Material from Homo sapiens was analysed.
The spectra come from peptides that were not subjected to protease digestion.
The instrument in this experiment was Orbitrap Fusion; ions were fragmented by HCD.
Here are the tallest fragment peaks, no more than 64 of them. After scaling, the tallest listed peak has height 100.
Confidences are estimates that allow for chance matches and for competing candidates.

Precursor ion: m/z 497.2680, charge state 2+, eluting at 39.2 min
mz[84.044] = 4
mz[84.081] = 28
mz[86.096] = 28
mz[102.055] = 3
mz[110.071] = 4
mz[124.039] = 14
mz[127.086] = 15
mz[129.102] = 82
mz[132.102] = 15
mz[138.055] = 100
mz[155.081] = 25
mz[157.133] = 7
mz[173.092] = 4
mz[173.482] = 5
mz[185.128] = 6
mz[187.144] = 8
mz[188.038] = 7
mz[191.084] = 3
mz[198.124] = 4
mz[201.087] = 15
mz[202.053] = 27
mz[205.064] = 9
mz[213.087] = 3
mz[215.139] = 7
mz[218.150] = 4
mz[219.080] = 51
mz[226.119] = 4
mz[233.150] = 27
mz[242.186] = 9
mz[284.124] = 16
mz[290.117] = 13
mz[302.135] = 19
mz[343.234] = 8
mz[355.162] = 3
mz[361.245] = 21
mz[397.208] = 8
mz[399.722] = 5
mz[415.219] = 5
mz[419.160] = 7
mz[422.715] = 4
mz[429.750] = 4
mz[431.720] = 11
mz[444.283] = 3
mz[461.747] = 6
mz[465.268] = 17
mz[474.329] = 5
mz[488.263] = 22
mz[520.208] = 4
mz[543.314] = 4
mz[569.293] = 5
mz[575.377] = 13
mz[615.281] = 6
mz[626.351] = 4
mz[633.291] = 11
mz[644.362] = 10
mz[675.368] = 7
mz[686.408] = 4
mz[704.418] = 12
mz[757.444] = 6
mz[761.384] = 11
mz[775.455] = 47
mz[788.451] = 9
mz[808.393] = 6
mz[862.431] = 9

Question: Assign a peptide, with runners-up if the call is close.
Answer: AM[Oxidation]AETLKTL - very strong

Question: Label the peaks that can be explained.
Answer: 132.102 is y1+, 233.150 is y2+, 361.245 is y3+, 474.329 is y4+, 575.377 is y5+, 704.418 is y6+, 775.455 is y7+, 461.747 is y8++, 219.080 is b2+, 290.117 is b3+, 419.160 is b4+, 520.208 is b5+, 633.291 is b6+, 761.384 is b7+, 862.431 is b8+, 431.720 is b8++, 215.139 is y2-H2O+, 343.234 is y3-H2O+, 686.408 is y6-H2O+, 757.444 is y7-H2O+, 429.750 is y8-CH4SO++, 155.081 is b2-CH4SO+, 226.119 is b3-CH4SO+, 355.162 is b4-CH4SO+, 569.293 is b6-CH4SO+, 615.281 is b6-H2O+, 422.715 is b8-H2O++, 191.084 is a2+, 465.268 is precursor-CH4SO++, 488.263 is precursor-H2O++, 173.092 is AE-CO internal, 201.087 is AE internal, 242.186 is LK internal, 284.124 is AET-H2O internal, 302.135 is AET internal, 415.219 is AETL internal, 444.283 is TLKT internal, 84.044 is imm. E-H2O, 84.081 is imm. K-NH3, 86.096 is imm. L/I, 102.055 is imm. E